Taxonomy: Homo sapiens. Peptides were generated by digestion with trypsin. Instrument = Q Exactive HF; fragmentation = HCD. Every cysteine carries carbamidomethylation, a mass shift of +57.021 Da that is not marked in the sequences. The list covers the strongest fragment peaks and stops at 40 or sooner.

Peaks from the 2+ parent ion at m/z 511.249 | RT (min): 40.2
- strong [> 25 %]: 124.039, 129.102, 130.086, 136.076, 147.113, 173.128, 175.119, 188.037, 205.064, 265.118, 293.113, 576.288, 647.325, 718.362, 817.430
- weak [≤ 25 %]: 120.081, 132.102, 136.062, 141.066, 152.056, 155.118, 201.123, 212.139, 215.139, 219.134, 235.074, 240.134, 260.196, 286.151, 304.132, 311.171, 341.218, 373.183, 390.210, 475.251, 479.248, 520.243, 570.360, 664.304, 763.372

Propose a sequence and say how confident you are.
GM[+15.9949]VAAWSQR (99%)

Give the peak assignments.
141.07 b2-CH4SO; 175.12 y1; 205.06 b2; 240.13 b3-CH4SO; 286.15 y2-NH3; 304.13 b3; 311.17 b4-CH4SO; 373.18 y3-NH3; 390.21 y3; 479.25 p-CH4SO²⁺; 576.29 y4; 647.33 y5; 718.36 y6; 817.43 y7

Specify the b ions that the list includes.
b2 and b3.

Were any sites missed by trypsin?
None.